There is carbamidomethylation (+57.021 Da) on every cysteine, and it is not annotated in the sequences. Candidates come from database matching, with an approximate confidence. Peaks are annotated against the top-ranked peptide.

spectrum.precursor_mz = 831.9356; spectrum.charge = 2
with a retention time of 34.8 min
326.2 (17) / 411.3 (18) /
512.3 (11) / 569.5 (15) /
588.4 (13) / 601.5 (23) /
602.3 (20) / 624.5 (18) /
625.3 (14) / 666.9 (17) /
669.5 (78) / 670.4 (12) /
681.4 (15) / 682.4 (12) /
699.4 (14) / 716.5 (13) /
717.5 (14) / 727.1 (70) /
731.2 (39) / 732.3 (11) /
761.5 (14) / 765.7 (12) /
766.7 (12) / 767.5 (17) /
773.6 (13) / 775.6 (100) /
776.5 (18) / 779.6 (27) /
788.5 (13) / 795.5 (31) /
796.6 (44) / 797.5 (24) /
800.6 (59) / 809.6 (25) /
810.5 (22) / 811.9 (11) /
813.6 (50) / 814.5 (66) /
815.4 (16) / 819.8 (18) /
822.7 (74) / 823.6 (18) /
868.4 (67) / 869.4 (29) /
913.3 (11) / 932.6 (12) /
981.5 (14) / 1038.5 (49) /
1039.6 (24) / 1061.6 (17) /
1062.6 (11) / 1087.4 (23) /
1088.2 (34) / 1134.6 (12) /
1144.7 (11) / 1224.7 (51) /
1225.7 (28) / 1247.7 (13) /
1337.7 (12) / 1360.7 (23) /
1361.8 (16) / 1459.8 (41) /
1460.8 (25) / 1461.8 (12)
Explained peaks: none
Possible identities: not identified

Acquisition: The sample material stems from Bacillus subtilis subsp. subtilis str. 168. Sample details: strain: 168 trp+; material: cells (intracellular proteins); extract: Lys-C digest; method: LTQ Orbitrap Elite, CID. Fragmentation: CID. Fragments were measured at unit resolution, so match them within 0.5 m/z.